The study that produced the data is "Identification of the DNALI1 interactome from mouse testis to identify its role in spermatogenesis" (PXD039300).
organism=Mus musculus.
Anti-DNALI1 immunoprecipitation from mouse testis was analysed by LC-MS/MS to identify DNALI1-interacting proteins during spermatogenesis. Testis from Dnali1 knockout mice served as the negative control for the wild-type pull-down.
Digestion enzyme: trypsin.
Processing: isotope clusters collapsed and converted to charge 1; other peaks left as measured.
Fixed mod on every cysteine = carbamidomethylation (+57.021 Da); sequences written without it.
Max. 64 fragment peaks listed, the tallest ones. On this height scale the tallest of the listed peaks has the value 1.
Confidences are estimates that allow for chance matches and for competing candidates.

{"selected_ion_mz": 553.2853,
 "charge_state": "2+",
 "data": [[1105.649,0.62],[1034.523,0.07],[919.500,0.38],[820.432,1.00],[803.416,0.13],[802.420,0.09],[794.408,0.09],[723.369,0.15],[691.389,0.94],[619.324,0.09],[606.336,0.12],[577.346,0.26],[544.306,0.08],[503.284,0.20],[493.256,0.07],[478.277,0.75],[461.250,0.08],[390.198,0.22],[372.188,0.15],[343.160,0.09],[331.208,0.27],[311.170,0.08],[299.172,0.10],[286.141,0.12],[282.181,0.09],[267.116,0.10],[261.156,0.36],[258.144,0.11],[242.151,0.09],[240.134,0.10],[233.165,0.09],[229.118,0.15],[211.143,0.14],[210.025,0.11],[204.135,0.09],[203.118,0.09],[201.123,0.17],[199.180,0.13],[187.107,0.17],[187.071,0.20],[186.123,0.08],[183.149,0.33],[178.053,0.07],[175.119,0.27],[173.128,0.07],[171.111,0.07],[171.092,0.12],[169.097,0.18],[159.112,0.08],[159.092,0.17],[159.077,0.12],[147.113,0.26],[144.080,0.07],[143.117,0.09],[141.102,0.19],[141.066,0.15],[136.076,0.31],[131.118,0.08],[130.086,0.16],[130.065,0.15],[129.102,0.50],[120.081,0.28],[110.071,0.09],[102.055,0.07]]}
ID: ADVENVFGVR (99%)
Molecular formula: C48H76N14O16 | Calculated monoisotopic mass: 1104.5564 Da | Mass error: -0.3 ppm | Matched intensity: 44% | Bonds covered: 8 of 9 | Precursor neutral mass: 1104.556 Da | Residues the ladder does not order: G8-V9
Labelled peaks: 175.119 -> y1 | 331.208 -> y3 | 478.277 -> y4 | 577.346 -> y5 | 691.389 -> y6 | 820.432 -> y7 | 919.500 -> y8 | 1034.523 -> y9 | 187.071 -> b2 | 286.141 -> b3 | 461.250 -> y4-NH3 | 802.420 -> y7-H2O | 159.077 -> a2 | 258.144 -> a3 | 201.123 -> int(VE-CO) | 229.118 -> int(VE) | 343.160 -> int(VEN) | 102.055 -> immonium E | 120.081 -> immonium F